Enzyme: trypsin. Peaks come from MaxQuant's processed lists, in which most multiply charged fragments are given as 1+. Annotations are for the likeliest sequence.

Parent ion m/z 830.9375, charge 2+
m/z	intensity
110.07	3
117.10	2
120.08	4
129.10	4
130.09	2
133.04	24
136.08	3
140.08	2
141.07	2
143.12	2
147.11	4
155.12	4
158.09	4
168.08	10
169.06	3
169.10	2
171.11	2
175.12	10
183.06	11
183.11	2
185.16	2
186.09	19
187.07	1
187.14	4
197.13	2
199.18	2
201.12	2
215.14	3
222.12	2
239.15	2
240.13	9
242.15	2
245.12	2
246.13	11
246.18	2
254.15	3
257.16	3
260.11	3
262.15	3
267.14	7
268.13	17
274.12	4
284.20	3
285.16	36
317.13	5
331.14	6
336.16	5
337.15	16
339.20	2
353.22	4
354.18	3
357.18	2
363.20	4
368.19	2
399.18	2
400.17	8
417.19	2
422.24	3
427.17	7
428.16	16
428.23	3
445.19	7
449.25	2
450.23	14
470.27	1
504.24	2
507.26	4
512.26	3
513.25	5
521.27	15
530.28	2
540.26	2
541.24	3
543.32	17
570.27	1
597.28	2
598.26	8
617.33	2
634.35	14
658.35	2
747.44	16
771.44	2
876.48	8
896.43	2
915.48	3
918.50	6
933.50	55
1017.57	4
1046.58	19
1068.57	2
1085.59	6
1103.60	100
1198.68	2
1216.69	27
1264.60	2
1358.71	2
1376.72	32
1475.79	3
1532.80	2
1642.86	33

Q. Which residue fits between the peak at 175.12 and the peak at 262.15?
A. They sit 87.03 apart, and that matches serine (S) (residue mass 87.03).

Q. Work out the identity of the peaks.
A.
Imm-C(cam)	133.04
internal-IG-28	143.12
a(2)	158.09
b(2)-18	168.08
b(2)-17	169.06
internal-IG	171.11
y(1)	175.12
b(2)	186.09
internal-GE	187.07
y(2)-17	245.12
internal-C(cam)I-28	246.13
a(3)	257.16
internal-VC(cam)	260.11
y(2)	262.15
b(3)-18	267.14
b(3)-17	268.13
internal-C(cam)I	274.12
internal-IGL	284.20
b(3)	285.16
internal-GVC(cam)	317.13
internal-C(cam)IG	331.14
internal-GLGE	357.18
y(3)	363.20
a(4)	417.19
b(4)-18	427.17
b(4)-17	428.16
b(4)	445.19
y(4)	450.23
y(5)-17	504.24
y(5)	521.27
b(5)-18	540.26
b(6)-18	597.28
b(6)-17	598.26
y(6)-17	617.33
y(6)	634.35
y(7)	747.44
y(8)	876.48
b(9)-18	896.43
y(9)-18	915.48
y(9)	933.50
y(10)	1046.58
y(11)-18	1085.59
y(11)	1103.60
y(12)-18	1198.68
y(12)	1216.69
y(13)-18	1358.71
y(13)	1376.72
y(14)	1475.79
y(15)	1532.80

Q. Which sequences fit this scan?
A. QGVC(cam)IGLGEILASTSR
Reliability: firm, 99%

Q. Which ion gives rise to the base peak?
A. The m/z 1103.60 peak is y(11), meaning the last 11 residues (GLGEILASTSR), charge 1+.

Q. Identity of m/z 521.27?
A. The m/z 521.27 peak is y(5), meaning the last 5 residues (ASTSR), charge 1+.